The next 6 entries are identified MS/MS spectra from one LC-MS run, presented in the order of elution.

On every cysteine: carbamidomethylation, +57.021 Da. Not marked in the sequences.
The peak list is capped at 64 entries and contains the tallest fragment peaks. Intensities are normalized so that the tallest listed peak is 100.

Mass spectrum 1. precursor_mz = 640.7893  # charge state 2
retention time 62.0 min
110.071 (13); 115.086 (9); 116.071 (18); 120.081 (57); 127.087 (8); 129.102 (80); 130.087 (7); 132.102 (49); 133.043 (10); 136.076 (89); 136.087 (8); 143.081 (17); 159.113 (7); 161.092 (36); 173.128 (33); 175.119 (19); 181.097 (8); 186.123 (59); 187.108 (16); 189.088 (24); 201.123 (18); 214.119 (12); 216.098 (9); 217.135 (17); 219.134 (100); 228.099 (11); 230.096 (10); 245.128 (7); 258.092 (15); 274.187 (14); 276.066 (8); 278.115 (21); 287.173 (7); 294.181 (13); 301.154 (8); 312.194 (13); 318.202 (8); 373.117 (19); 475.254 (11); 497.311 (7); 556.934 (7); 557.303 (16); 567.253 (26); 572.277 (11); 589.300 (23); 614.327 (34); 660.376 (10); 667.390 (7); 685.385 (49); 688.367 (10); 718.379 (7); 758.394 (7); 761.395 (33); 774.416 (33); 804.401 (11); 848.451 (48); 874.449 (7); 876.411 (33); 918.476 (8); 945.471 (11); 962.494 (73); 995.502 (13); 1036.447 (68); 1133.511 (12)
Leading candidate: FPCDFGPGEVR [confident]
Assignments:
120.081 F immonium
133.043 C(cam) immonium
175.119 y1
217.135 a2
245.128 b2
274.187 y2
373.117 int PCD
557.303 y5
567.253 y10++
614.327 y6
761.395 y7
876.411 y8
1036.447 y9
1133.511 y10

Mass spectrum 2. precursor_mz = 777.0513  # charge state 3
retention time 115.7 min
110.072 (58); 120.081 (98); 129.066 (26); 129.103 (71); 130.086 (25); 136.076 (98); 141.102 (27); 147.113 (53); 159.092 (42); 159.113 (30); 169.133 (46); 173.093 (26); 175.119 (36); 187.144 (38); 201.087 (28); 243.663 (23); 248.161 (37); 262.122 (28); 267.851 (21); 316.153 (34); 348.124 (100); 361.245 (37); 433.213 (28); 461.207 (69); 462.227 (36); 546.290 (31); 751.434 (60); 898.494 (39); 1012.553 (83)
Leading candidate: AEM[Oxidation]IIEQNTDGVNFYNILTK [fairly confident]
Assignments:
120.081 F immonium
129.103 y1-H2O
130.086 y1-NH3
136.076 Y immonium
147.113 y1
173.093 a2
201.087 b2
248.161 y2
348.124 b3
361.245 y3
433.213 a4
461.207 b4
751.434 y6
1012.553 y8

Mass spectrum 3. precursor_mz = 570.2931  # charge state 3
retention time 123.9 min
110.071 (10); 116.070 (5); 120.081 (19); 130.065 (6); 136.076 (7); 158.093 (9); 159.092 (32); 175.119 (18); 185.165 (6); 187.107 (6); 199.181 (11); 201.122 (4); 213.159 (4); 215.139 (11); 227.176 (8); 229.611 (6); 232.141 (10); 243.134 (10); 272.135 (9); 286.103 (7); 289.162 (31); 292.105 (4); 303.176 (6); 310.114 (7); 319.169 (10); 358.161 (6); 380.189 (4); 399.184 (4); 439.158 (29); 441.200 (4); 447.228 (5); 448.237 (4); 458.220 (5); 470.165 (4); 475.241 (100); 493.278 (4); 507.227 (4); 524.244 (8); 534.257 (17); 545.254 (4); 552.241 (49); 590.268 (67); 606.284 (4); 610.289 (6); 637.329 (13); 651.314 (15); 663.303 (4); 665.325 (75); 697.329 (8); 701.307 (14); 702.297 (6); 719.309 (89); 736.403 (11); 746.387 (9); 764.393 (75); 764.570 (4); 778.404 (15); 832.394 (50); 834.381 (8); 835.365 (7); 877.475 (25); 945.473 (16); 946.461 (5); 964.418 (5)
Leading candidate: GDHELLVLLEDWGGR [confident]
Assignments:
110.071 H immonium
158.093 y1-NH3
159.092 W immonium
175.119 y1
185.165 int LV-CO
199.181 int LL-CO
213.159 int LV
215.139 int EL-CO
227.176 int LL
229.611 y4-NH3++
232.141 y2
243.134 int EL
272.135 y3-NH3
289.162 y3
292.105 b3-H2O
310.114 b3
358.161 int LED
439.158 b4
475.241 y4
493.278 int HELL
524.244 a5
552.241 b5
590.268 y5
637.329 a6
665.325 b6
719.309 y6
736.403 a7
746.387 b7-H2O
764.393 b7
832.394 y7
877.475 b8
945.473 y8

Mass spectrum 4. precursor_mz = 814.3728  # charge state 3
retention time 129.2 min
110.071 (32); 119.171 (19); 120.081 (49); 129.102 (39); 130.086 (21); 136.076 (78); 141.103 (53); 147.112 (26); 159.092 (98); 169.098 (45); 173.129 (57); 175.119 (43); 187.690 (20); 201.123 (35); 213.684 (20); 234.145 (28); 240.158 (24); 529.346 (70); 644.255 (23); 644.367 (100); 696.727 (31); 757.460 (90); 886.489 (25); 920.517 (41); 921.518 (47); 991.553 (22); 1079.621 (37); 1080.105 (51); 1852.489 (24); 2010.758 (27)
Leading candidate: SLWNGDTGECTDNAYIDIQLR [fairly confident]
Assignments:
136.076 Y immonium
159.092 W immonium
173.129 a2
175.119 y1
201.123 b2
529.346 y4
644.367 y5
757.460 y6
920.517 y7
921.518 y7 isotope
991.553 y8

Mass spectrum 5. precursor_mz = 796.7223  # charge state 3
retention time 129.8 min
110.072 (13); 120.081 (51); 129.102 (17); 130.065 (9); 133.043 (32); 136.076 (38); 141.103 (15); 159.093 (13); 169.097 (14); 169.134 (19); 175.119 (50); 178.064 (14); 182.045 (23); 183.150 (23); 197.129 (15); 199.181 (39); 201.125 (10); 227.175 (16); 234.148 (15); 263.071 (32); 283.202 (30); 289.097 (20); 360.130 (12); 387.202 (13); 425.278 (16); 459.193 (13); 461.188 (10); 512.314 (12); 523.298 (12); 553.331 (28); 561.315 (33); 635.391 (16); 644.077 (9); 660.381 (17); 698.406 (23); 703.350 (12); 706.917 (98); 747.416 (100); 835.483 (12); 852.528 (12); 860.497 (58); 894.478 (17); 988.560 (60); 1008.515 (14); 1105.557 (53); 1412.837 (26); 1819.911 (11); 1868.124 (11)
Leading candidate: DM[Oxidation]PVFTYVSINPNSGDIYALR [fairly confident]
Assignments:
120.081 F immonium
136.076 Y immonium
175.119 y1
263.071 b2
459.193 b4
635.391 y5
894.478 y8
1008.515 y9
1105.557 y10

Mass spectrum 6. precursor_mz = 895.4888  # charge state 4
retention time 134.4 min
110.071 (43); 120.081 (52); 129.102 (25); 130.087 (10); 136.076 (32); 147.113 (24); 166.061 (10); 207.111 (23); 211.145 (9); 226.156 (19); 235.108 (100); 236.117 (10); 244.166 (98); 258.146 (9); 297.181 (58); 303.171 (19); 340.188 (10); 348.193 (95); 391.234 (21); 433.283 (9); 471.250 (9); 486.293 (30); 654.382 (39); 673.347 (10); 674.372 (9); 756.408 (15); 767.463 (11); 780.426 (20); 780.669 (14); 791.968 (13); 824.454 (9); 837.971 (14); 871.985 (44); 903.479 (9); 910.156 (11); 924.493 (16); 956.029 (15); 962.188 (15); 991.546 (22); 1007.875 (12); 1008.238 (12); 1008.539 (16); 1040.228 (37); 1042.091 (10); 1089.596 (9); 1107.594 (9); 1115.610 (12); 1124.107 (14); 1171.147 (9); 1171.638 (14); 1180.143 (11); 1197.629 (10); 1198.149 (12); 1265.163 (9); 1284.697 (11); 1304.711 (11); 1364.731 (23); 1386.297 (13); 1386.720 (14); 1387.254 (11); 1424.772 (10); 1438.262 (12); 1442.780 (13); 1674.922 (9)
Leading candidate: YALLPHLYTLFHQAHVAGETVARPLFLEFPK [confident]
Assignments:
110.071 H immonium
120.081 F immonium
129.102 y1-H2O
130.087 y1-NH3
136.076 Y immonium
147.113 y1
207.111 a2
211.145 int LP
226.156 y2-H2O
235.108 b2
244.166 y2
348.193 b3
391.234 y3
780.426 y6
837.971 y15++
903.479 b15++
924.493 y24+++
956.029 y17++
962.188 y25+++
991.546 y18++
1007.875 y26+++
1040.228 y27+++
1115.610 y29+++
1124.107 y20++
1304.711 y23++
1442.780 y25++
1674.922 y15

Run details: The sample originates from Homo sapiens. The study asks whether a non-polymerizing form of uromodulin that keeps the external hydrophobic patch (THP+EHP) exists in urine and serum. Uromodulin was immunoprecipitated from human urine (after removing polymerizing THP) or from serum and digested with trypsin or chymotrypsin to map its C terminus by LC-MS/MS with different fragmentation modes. Proteolysis: trypsin. Ion dissociation was performed by HCD.